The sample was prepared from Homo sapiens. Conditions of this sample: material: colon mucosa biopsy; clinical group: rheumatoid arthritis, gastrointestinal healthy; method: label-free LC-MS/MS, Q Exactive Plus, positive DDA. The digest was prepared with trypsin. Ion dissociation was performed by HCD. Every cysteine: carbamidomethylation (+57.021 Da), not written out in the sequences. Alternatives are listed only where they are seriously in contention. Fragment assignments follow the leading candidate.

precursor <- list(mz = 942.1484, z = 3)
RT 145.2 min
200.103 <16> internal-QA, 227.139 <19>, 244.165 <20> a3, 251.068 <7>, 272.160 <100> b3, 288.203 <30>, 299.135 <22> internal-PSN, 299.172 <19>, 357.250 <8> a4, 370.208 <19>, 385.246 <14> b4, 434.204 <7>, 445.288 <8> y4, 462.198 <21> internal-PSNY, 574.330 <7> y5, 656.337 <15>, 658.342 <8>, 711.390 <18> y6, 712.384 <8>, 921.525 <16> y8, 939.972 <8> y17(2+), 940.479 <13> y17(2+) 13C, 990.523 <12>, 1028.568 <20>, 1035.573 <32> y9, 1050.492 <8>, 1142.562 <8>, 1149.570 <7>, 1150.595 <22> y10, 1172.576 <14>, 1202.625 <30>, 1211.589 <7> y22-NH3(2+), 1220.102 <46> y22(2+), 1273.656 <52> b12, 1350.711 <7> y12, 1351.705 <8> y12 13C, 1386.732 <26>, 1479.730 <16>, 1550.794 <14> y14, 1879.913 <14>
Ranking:
#1 TGLIPSNYVAEQAESIDNPLHEAAKR at M+1 (fairly confident)
Modifications: none; Chemical formula: C122H195N35O42; Bonds covered: 11 of 25; Protein match: Osteoclast-stimulating factor 1 (OSTF1, Q92882); Neutral mass: 2823.423 Da (M+1 peak); Order not fixed by the main ion series: T1-L3, P5-V9, A10-Q12, A13-E14, S15-I16, P19-L20, A23-R26